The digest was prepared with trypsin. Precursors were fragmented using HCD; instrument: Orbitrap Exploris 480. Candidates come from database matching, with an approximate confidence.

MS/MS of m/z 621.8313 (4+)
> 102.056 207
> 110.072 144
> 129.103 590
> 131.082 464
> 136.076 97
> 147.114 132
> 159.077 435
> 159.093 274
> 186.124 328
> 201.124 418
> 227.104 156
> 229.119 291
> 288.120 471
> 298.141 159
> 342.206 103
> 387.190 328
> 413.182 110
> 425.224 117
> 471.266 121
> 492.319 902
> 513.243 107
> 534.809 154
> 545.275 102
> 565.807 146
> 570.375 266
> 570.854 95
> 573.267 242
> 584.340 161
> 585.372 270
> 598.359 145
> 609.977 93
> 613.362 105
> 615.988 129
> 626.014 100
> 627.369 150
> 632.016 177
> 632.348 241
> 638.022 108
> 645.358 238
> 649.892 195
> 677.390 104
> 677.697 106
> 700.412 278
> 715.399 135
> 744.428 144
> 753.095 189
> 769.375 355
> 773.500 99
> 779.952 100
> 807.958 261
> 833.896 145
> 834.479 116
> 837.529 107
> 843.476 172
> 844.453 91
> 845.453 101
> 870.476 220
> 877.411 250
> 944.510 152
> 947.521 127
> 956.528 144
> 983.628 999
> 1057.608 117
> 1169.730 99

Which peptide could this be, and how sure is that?
1. SAEVWPEAGGTTESVPLAEKGKLK | 0.99

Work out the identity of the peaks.
imm. E = 102.056, y1-H2O = 129.103, a2 = 131.082, y1 = 147.114, b2 = 159.077, imm. W = 159.093, internal EV-CO = 201.124, internal PE = 227.104, internal EV = 229.119, b3 = 288.120, internal PEA = 298.141, b4 = 387.190, internal WPE = 413.182, y9++ = 492.319, a5 = 545.275, b5 = 573.267, y11++ = 585.372, y19+++ = 638.022, y12++ = 649.892, y13++ = 700.412, y7 = 773.500, y16++ = 807.958, y17-H2O++ = 834.479, y17++ = 843.476, y19-H2O++ = 947.521, y19++ = 956.528, y9 = 983.628, y11 = 1169.730
Likely interfering peptide: GKIEAVGGKVEVG (2+, m/z 621.86): b2 = 186.124, b6 = 598.359, y7 = 645.358, y8 = 744.428, y10 = 944.510